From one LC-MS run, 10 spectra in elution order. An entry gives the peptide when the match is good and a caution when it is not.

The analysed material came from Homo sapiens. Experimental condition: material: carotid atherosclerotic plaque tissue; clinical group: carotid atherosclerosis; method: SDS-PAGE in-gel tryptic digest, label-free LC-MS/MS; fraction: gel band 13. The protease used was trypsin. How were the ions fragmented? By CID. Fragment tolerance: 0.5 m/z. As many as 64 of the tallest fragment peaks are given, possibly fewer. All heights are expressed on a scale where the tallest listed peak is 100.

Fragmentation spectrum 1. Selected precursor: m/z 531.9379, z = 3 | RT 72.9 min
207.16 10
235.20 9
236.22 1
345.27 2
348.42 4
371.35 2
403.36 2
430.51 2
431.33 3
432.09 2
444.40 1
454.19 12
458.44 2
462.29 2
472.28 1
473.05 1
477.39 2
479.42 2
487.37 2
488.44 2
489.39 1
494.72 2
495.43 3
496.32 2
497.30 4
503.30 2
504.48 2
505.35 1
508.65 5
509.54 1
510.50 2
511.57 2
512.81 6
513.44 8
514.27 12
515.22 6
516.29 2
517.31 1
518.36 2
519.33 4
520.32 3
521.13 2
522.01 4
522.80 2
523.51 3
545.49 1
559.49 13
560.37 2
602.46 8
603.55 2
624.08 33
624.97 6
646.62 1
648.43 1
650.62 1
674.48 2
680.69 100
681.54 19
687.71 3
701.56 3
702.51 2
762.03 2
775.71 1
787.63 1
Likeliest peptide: AYLEEEC(pam)PATLRK (0.70)
Fragment ions:
ion	m/z
y(11)++	680.69
y(10)++	624.08
y(9)++	559.49
y(11)+++	454.19
a(2)	207.16
b(2)	235.20
b(4)	477.39
y(7)++	430.51
y(12)++	762.03

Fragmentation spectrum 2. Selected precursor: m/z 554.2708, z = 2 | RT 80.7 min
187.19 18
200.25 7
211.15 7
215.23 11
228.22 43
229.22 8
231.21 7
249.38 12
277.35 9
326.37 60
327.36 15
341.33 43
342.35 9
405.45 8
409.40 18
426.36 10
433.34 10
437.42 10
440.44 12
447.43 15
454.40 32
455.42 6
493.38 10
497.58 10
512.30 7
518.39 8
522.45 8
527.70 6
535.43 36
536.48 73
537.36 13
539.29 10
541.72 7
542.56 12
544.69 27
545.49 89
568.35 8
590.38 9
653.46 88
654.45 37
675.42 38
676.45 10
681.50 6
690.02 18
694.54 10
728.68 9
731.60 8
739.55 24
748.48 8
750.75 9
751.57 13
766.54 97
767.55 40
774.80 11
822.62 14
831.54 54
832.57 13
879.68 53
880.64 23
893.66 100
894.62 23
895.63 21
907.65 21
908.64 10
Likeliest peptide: LYGVYC(pam)YR (0.30)
Fragment ions:
ion	m/z
prec-H2O++	545.49
y(6)	831.54
y(4)	675.42
y(6) iso1	832.57
b(4)	433.34
y(4) iso1	676.45
b(2)	277.35
a(5)	568.35
y(3)	512.30

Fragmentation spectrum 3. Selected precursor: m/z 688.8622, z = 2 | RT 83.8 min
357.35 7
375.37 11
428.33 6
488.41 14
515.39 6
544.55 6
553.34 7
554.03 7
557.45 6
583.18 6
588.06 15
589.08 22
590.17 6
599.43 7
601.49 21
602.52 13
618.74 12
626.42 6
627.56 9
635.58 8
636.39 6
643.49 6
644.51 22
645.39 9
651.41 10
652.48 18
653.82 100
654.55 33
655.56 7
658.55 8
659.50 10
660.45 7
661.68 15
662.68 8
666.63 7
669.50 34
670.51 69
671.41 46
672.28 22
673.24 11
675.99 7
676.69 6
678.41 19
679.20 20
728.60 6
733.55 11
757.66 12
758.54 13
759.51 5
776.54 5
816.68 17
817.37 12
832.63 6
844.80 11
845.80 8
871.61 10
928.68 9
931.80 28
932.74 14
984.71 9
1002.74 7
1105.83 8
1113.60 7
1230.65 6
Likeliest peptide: EAAC(pam)SSGVLLEVK (0.75)
Fragment ions:
ion	m/z
y(9)	931.80
y(11)++	589.08
y(5)	601.49
y(9) iso1	932.74
y(4)	488.41
y(7)	757.66
y(3)	375.37
b(9)-H2O	871.61
y(10)	1105.83
y(10)++	553.34
b(11)-H2O	1113.60
b(10)	1002.74
y(3)-H2O	357.35
b(5)-H2O	515.39
b(4)-H2O	428.33
b(12)	1230.65
b(8)	776.54

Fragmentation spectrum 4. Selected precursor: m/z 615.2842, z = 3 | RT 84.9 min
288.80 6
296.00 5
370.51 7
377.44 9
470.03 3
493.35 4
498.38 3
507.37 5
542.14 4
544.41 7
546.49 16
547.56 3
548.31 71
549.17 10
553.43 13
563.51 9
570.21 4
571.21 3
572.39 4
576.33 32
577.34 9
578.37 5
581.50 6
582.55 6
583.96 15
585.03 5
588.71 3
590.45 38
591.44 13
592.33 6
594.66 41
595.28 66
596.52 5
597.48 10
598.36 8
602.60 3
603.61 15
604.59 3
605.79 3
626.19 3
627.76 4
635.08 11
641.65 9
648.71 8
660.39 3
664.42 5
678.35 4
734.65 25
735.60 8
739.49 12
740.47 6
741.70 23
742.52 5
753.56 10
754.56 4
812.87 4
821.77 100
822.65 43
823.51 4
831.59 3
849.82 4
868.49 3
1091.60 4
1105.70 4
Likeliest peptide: unidentified

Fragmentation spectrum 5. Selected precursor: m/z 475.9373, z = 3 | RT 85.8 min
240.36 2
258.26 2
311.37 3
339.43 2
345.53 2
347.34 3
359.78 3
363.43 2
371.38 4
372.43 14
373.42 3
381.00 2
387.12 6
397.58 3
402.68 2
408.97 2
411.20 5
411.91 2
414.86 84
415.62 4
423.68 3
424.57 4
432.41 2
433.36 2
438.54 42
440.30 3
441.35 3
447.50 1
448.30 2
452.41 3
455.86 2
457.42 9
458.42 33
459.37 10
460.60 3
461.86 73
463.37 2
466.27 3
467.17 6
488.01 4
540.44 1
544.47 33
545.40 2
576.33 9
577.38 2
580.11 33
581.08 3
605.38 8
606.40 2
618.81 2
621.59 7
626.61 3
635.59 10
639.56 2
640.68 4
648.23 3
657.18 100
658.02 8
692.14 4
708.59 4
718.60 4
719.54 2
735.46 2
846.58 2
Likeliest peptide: LAT(-h2o)ALQKLEEAEK (0.85)
Fragment ions:
ion	m/z
y(12)++	657.18
y(11)+++	414.86
y(12)+++	438.54
y(10)++	580.11
y(9)++	544.47
y(5)	605.38
y(11)++	621.59
b(12)++	640.68
y(8)++	488.01
b(7)	708.59
b(5)	452.41
y(3)	347.34
y(6)++	359.78
b(4)	339.43
y(5) iso1	606.40

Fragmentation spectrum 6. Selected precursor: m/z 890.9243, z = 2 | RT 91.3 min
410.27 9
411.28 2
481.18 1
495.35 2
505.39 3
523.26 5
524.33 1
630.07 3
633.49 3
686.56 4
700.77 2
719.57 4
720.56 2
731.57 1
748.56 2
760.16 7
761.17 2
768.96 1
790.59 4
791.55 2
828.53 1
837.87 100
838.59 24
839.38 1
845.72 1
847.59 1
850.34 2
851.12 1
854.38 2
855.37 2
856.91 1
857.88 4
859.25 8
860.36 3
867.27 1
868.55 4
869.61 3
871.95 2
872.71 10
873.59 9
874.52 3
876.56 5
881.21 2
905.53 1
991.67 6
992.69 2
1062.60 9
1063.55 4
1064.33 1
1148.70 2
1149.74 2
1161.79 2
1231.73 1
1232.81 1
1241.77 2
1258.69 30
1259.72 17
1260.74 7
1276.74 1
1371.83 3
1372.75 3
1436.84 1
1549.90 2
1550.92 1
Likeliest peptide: not identified

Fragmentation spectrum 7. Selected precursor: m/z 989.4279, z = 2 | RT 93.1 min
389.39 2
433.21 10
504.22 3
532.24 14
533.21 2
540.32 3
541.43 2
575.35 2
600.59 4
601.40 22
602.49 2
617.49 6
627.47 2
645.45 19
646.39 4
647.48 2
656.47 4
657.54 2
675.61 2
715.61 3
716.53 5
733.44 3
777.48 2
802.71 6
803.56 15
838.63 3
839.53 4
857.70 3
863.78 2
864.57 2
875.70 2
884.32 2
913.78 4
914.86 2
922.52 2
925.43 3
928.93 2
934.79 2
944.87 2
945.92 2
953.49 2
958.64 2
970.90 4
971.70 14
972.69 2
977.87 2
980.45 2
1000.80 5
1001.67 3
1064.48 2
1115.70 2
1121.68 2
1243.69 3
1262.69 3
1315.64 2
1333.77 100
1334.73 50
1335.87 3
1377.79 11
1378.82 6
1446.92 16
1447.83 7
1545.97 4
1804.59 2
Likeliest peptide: C(cam)EE(me)VIPDEEFDPQNSR (0.45); or C(cam)E(me)EVIPDEEFDPQNSR (0.45)
Fragment ions under the best match:
ion	m/z
y(11)	1333.77
y(11) iso1	1334.73
y(5)	601.40
b(5)	645.45
y(12)	1446.92
b(4)	532.24
b(11)	1377.79
b(3)	433.21
y(12) iso1	1447.83
a(5)	617.49
b(11) iso1	1378.82
y(6)	716.53
b(7)-H2O	839.53
b(5) iso1	646.39
y(13)	1545.97
b(7)	857.70
b(10)	1262.69
y(7)	863.78
y(5) iso1	602.49
b(4) iso1	533.21
b(9)	1115.70
y(11)-H2O	1315.64
b(5)-H2O	627.47

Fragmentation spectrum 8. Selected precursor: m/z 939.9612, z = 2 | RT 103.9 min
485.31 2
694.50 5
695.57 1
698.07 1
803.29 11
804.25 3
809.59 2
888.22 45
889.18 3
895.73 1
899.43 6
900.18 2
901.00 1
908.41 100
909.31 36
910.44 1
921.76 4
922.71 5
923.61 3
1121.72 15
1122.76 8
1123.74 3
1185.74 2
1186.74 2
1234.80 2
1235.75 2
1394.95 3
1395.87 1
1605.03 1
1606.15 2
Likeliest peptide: (fo)-VM(ox)PIC(cam)LPSKDYAEVGR (0.40)
Fragment ions:
ion	m/z
y(10)	1121.72
y(14)++	803.29
y(10) iso1	1122.76
y(6)	694.50
y(12)	1394.95
b(4)	485.31
b(10)	1185.74
y(7)	809.59
y(11)	1234.80
y(6) iso1	695.57
y(12) iso1	1395.87

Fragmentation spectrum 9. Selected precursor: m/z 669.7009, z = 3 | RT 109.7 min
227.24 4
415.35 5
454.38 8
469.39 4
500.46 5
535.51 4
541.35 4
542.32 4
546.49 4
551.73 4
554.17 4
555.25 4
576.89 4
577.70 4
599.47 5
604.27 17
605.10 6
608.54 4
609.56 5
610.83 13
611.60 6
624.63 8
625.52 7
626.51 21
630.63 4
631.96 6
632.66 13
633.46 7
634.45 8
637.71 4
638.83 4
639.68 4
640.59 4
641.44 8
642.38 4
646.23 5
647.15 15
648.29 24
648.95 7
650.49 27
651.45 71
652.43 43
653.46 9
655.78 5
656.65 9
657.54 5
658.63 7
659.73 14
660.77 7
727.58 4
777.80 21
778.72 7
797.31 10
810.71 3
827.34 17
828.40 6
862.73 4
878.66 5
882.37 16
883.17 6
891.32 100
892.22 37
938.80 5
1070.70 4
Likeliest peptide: IIGAVDQIQLTQAQLE(-h2o)ER (0.45); or IIGAVDQIQLTQAQLEE(-h2o)R (0.45)
Fragment ions under the best match:
ion	m/z
y(16)++	891.32
y(13)++	777.80
y(14)++	827.34
y(16)-H2O++ or y(16)-NH3++	882.37
b(15)++	797.31
b(5)	454.38
y(10)++	599.47
y(3)	415.35
y(9)++	535.51
b(11)++	576.89
b(2)	227.24

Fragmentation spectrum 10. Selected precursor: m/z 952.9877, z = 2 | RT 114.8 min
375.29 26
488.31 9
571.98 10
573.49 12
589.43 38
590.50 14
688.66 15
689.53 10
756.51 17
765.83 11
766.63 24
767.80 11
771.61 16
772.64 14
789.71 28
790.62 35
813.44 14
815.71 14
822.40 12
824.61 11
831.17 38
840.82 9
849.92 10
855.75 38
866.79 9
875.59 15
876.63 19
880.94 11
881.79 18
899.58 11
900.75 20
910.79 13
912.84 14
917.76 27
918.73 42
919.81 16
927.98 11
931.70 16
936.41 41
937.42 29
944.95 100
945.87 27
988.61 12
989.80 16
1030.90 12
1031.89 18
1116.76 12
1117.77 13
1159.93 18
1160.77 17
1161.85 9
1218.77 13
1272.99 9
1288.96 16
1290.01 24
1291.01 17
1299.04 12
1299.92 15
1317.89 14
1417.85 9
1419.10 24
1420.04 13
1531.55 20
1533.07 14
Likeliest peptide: C(cam)AE(me)LEEELKTVTNNLK (0.85)
Fragment ions:
ion	m/z
prec-NH3++	944.95
y(5)	589.43
y(7)	789.71
y(8)	917.76
b(3)	375.29
y(8)-NH3	900.75
y(10)	1159.93
y(7)-H2O	771.61
y(11)	1288.96
y(6)	688.66
b(7)	875.59
y(5) iso1	590.50
y(9)	1030.90
b(8)	988.61
b(9)	1116.76
b(12) or y(12)	1417.85
b(4) or y(4)	488.31